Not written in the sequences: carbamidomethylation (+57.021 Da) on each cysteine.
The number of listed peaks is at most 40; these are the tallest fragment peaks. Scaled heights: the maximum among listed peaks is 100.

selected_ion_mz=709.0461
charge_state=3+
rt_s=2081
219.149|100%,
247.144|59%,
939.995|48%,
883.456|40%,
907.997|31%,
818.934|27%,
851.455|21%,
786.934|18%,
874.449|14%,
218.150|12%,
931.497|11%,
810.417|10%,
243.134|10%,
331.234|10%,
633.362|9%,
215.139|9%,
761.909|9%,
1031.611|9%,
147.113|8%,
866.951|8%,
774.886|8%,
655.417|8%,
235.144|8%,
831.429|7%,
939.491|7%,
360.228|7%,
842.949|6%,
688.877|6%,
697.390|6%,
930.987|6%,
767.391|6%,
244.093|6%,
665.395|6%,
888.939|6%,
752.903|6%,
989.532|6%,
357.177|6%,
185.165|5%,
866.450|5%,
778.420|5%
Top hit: FVIENEQGLHM[Oxidation]RPAGVLAK (confident, 99%)
Modifications: oxidation on M11
Molecular formula: C94H153N27O27S
Theoretical neutral mass: 2124.1150 Da
Bonds covered: 11 of 18
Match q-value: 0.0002
Protein match: Phosphocarrier, HPr family (ANACAC_03720, B0MJA8)
Location: 6-24
Observed mass: 2124.116 Da
Matched peaks:
m/z 147.113: y1
m/z 215.139: internal IE-CO
m/z 218.150: y2
m/z 219.149: a2
m/z 243.134: internal IE
m/z 244.093: internal EN
m/z 247.144: b2
m/z 331.234: y3
m/z 357.177: internal IEN
m/z 360.228: b3
m/z 633.362: y12^2
m/z 655.417: y7
m/z 665.395: y13-CH4SO^2
m/z 688.877: y13-NH3^2
m/z 697.390: y13^2
m/z 752.903: y14-H2O^2
m/z 761.909: y14^2
m/z 786.934: y15-CH4SO^2
m/z 810.417: y15-NH3^2
m/z 818.934: y15^2
m/z 851.455: y16-CH4SO^2
m/z 874.449: y16-H2O^2
m/z 883.456: y16^2
m/z 888.939: b16-H2O^2
m/z 907.997: y17-CH4SO^2
m/z 930.987: y17-H2O^2
m/z 931.497: y17-H2O^2 M+1
m/z 939.995: y17^2
m/z 989.532: y18^2
m/z 1031.611: y10-CH4SO

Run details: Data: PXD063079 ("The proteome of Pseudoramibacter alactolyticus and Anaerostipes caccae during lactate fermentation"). The study's record names Anaerostipes caccae and Pseudoramibacter alactolyticus. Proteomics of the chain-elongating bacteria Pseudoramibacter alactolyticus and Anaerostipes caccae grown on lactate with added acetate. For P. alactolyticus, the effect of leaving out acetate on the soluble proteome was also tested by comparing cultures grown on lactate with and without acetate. Sample details: material: cells; time: mid-exponential phase. The protease here was trypsin. Run on Q Exactive, fragmented with HCD.